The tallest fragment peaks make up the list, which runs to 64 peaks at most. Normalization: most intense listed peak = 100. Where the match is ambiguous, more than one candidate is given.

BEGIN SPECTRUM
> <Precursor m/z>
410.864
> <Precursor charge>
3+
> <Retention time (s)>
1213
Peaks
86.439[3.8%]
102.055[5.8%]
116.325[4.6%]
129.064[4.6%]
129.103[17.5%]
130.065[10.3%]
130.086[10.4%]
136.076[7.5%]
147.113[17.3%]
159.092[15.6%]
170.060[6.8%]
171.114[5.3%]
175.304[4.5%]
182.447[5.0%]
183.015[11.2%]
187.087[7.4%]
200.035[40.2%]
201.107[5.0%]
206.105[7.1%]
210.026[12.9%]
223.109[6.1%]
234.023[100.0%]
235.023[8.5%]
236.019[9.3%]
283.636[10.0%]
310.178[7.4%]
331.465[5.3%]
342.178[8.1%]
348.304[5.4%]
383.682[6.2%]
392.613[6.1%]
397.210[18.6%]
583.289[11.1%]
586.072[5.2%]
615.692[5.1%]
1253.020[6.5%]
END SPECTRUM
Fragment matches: 147.11 (y1); 310.18 (y2); 397.21 (y3); 583.29 (y4); 129.10 (y1-H2O); 130.09 (y1-NH3); 283.64 (y4-NH3++); 383.68 (y7-H2O++); 342.18 (b4-H2O); 136.08 (Y immonium); 159.09 (W immonium)
Best hit: KGSSSGGSWSYK [90%]
Mods: none
Elemental formula: C53H79N15O19
Theoretical neutral mass: 1229.5677 Da
Matched intensity: 31%
Bonds covered: 4 of 11
Source protein: Coilin (COIL, Q8RWK8)
Measured neutral mass: 1229.570 Da

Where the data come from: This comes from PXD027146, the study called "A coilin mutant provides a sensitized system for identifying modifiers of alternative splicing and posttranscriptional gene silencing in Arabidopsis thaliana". The sample was taken from Arabidopsis thaliana. Sample conditions: strain: Col-0; material: seedlings; time: 2 weeks old. Protease used: trypsin. Fragmentation: HCD; instrument: Q Exactive.